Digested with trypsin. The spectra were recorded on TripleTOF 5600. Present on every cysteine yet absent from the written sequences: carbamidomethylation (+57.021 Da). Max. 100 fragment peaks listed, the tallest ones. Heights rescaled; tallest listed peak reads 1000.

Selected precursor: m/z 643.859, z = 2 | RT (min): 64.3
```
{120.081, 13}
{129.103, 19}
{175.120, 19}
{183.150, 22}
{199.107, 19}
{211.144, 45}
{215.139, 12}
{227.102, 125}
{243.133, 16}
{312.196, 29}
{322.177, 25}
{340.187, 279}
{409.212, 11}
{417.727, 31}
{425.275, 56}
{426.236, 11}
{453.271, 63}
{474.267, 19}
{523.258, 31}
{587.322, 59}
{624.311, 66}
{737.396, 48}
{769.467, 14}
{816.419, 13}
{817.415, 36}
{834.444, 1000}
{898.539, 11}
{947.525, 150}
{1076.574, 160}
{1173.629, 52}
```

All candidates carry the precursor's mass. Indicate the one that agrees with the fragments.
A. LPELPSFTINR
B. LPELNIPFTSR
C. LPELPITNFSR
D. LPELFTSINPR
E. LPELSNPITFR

C, peptide LPELPITNFSR.

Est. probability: 0.99
Annotation:
m/z 834.444: y7
m/z 340.187: b3
m/z 1076.574: y9
m/z 947.525: y8
m/z 227.102: int(PE)
m/z 624.311: y5
m/z 453.271: b4
m/z 587.322: y10++
m/z 425.275: a4
m/z 1173.629: y10
m/z 737.396: y6
m/z 211.144: b2
m/z 817.415: y7-NH3
m/z 523.258: y4
m/z 417.727: y7++
m/z 312.196: a3
m/z 322.177: b3-H2O
m/z 183.150: a2
m/z 175.120: y1
m/z 474.267: y8++
m/z 199.107: int(PE-CO)
m/z 243.133: int(EL)
m/z 120.081: immonium F
m/z 215.139: int(IT)
m/z 409.212: y3
m/z 426.236: int(PITN)